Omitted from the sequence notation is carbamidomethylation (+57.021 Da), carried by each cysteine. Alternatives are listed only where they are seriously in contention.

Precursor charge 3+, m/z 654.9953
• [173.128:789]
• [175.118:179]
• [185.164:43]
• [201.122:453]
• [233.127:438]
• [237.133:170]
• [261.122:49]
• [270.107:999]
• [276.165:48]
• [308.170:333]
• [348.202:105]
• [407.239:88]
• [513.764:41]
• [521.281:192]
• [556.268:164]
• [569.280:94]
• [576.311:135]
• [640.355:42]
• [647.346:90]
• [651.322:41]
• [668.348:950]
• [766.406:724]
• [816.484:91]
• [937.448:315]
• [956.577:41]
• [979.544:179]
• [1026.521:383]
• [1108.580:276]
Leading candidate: VHAVNFPGDPYPIHIDAT - 0.90
Molecular formula: C91H131N23O26; Matched intensity: 71%; Precursor neutral mass: 1961.964 Da; Order taken from the database: V1-H2, P7-D9, P10-Y11, P12-I13, H14-T18
Fragment matches:
• [173.128:789] <n/a>
• [175.118:179] <n/a>
• [185.164:43] <n/a>
• [201.122:453] <n/a>
• [233.127:438] <int(PY-CO)>
• [237.133:170] <b2>
• [261.122:49] <int(PY)>
• [270.107:999] <int(PGD)>
• [276.165:48] <n/a>
• [308.170:333] <b3>
• [348.202:105] <int(PIH)>
• [407.239:88] <b4>
• [513.764:41] <y9++>
• [521.281:192] <b5>
• [556.268:164] <y5>
• [569.280:94] <n/a>
• [576.311:135] <int(PIHID)>
• [640.355:42] <a6>
• [647.346:90] <int(PIHIDA)>
• [651.322:41] <b6-NH3>
• [668.348:950] <b6>
• [766.406:724] <y7>
• [816.484:91] <n/a>
• [937.448:315] <b9>
• [956.577:41] <n/a>
• [979.544:179] <n/a>
• [1026.521:383] <y9>
• [1108.580:276] <n/a>

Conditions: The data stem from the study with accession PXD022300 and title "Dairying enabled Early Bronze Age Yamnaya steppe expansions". Calculus decalcified in EDTA; proteins digested with trypsin by filter-aided sample preparation or SP3; C18 StageTip cleanup; nanoLC-MS/MS on a C18 HSS T3 column, data-dependent HCD on a Q Exactive HF or a Q Exactive. Experimental condition: organism: Homo sapiens; material: dental calculus (ancient). Proteolysis: trypsin. Run on Q Exactive HF.